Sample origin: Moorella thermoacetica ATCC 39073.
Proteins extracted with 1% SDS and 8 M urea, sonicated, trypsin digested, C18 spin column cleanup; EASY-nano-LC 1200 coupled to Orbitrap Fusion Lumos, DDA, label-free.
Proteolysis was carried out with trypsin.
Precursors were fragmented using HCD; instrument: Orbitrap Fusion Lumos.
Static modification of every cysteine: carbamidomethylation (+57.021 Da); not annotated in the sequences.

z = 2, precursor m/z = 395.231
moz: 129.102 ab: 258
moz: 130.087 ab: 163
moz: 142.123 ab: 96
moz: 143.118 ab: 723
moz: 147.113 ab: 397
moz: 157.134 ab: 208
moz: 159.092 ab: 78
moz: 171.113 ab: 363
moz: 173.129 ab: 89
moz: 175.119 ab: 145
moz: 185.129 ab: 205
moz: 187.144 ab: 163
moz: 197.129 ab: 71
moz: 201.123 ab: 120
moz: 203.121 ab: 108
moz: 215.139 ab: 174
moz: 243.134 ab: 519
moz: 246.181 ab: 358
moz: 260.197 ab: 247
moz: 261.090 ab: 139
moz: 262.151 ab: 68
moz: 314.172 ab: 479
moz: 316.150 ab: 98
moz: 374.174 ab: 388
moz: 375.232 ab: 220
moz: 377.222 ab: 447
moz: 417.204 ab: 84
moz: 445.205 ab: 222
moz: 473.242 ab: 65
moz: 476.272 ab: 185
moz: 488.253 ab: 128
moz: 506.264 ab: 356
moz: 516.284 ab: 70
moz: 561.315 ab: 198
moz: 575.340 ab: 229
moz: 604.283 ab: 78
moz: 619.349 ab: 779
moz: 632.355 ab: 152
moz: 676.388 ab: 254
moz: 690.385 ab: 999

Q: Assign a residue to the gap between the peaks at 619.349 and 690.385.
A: Observed difference: 71.036. Matching residue: alanine (A). Residue mass: 71.037.

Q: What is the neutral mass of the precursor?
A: In daltons, 788.447, from (m/z − 1.00728) × 2.

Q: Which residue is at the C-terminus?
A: K, that is, lysine.

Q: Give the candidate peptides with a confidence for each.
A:
  VALEMVK (confidence 99%)

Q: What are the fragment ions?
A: 690.385 [y(6)], 619.349 [y(5)], 143.118 [a(2)], 243.134 [int LE], 314.172 [int ALE], 377.222 [y(3)], 147.113 [y(1)], 374.174 [int LEM], 171.113 [b(2)], 246.181 [y(2)], 506.264 [y(4)], 129.102 [y(1)-H2O], 157.134 [int AL-CO], 185.129 [int AL], 215.139 [int LE-CO], 130.087 [y(1)-NH3], 261.090 [int EM], 488.253 [y(4)-H2O], 473.242 [int LEMV]